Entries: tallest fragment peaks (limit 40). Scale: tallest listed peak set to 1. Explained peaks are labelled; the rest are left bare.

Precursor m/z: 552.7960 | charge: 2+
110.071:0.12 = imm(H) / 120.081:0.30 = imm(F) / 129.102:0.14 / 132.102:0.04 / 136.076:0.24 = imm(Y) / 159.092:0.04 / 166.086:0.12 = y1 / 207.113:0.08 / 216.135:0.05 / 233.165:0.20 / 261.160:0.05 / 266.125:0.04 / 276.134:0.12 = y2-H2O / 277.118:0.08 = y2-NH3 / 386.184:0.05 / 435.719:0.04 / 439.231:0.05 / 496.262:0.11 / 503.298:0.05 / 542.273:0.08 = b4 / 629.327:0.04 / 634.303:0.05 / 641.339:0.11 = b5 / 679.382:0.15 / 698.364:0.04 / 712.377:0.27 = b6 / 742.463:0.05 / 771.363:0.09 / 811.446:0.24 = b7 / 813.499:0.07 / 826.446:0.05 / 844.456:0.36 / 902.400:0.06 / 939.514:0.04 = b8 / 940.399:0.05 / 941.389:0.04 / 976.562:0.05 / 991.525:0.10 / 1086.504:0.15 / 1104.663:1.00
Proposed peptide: IYHQVAVQF
Match probability: 0.99
Elemental formula: C53H77N13O13
Precursor error: +1.0 ppm
Explained intensity: 34%

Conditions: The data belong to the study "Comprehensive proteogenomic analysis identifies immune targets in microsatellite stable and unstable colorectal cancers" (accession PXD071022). Sample organism: Homo sapiens. Sample details: material: primary tumor tissue (large intestine); clinical group: colorectal adenocarcinoma; extract: HLA class I peptides (W6/32 immunoprecipitation). Sample preparation did not include digestion with a protease. Source instrument: Orbitrap Ascend.